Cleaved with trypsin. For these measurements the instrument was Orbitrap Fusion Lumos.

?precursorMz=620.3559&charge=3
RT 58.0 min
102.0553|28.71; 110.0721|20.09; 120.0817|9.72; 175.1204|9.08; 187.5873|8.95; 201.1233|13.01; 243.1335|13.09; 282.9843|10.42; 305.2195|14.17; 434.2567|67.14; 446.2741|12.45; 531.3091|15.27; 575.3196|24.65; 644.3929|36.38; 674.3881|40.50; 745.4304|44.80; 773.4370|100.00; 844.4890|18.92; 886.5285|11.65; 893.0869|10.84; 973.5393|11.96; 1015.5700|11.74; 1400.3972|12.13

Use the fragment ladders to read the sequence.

Neutral mass 1858.046 Da (precursor m/z 620.3559, 3+).

The y ions, taken from the C-terminus, build up from water plus a proton (19.018):
y1 175.1204: +156.1026 = R
y ion 446.2741: +271.1537 = an unread stretch
y ion 575.3196: +129.0455 = E
y ion 674.3881: +99.0685 = V
y ion 745.4304: +71.0423 = A
y ion 844.4890: +99.0586 = V
y ion 973.5393: +129.0503 = E
Spacing between the final y ion and MH+: 885.51 = an unread stretch

The b ladder begins at 1.007 (a proton) and is read from the N-terminus:
b1 434.2567: +433.2494 = E with the terminal +304.21
b2 531.3091: +97.0524 = P
b3 644.3929: +113.0838 = L/I
b4 773.4370: +129.0441 = E
b5 886.5285: +113.0915 = L/I
b6 1015.5700: +129.0415 = E

Sequence with mass gaps: (+304.21)-EPLELEVAVE{271.1537}R. L is written for L/I.

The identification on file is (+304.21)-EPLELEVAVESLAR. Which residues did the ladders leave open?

271.1537 = SLA (calculated 271.153)
Total: 1858.037 Da calculated, 1858.046 Da from the precursor.

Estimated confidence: 0.99
Fragment matches: y(1) 175.1204, y(4) 446.2741, y(5) 575.3196, y(6) 674.3881, y(7) 745.4304, y(8) 844.4890, y(9) 973.5393, b(1) 434.2567, b(2) 531.3091, b(3) 644.3929, b(4) 773.4370, b(5) 886.5285, b(6) 1015.5700, internal SL 201.1233, internal LE 243.1335, imm E 102.0553